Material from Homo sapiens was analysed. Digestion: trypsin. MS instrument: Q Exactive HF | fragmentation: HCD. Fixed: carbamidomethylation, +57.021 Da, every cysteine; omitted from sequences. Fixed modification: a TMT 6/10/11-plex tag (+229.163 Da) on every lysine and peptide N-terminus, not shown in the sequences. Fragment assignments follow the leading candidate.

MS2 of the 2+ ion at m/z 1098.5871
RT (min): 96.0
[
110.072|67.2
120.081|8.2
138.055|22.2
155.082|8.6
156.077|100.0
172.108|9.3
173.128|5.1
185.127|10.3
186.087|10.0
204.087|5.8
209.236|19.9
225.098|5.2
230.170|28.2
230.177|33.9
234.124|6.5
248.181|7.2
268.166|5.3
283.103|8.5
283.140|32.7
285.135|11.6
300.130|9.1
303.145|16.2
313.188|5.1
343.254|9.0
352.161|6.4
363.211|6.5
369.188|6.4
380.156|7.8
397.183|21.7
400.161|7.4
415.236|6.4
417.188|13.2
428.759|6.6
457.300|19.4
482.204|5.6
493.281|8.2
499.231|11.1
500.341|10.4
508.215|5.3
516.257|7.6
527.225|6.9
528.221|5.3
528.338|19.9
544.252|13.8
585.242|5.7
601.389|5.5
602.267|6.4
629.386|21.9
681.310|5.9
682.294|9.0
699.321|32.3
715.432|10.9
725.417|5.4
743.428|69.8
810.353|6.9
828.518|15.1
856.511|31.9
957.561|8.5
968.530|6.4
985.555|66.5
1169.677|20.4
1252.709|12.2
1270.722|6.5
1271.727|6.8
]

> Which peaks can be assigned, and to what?
H immonium	110.072
F immonium	120.081
int(PG)	155.082
y1	156.077
int(LA)	185.127
int(NA)	186.087
cleaved tag	230.170
int(QPG)	283.140
y2-H2O	285.135
int(GQN)	300.130
y2	303.145
b1	343.254
int(PGQN)	397.183
y3-NH3	400.161
y3	417.188
b2	457.300
a3	500.341
y4-NH3	528.221
b3	528.338
int(PGQNF)	544.252
y5-NH3	585.242
a4	601.389
y5	602.267
b4	629.386
y6-NH3	682.294
y6	699.321
a5	715.432
b5-H2O	725.417
b5	743.428
y7-NH3	810.353
a6	828.518
b6	856.511
a7	957.561
b7-NH3	968.530
b7	985.555
b9	1169.677
b10-H2O	1252.709
b10	1270.722
b10 M+1	1271.727

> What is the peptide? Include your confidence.
LNATNIELATVQPGQNFH, probability 99%